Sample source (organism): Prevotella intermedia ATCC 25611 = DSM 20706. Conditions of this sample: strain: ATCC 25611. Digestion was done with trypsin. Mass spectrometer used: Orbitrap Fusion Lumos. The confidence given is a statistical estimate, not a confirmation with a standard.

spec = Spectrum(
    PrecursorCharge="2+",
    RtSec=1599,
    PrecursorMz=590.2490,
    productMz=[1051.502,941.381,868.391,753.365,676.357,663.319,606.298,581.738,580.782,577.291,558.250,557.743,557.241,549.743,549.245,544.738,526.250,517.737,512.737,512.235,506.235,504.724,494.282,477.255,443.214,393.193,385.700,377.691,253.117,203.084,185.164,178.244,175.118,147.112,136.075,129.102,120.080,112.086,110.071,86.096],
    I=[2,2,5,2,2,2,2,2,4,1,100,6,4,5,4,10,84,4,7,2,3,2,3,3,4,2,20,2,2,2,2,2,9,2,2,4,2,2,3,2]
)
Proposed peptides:
  M(ox)M(ox)DFEYRR 99%
PTMs: oxidation on M1 and oxidation on M2; Share of listed intensity explained: 49%; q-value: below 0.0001; Precursor neutral mass: 1178.483 Da
Labelled peaks: 112.09 [immonium R-NH3] | 120.08 [immonium F] | 136.08 [immonium Y] | 175.12 [y(1)] | 385.70 [y(5)^2] | 443.21 [y(6)^2] | 477.26 [y(3)-NH3] | 494.28 [y(3)] | 558.25 [prec-CH4SO^2] | 581.74 [prec-NH3^2] | 606.30 [y(4)-NH3] | 753.37 [y(5)-NH3] | 868.39 [y(6)-NH3] | 941.38 [b(7)-CH4SO]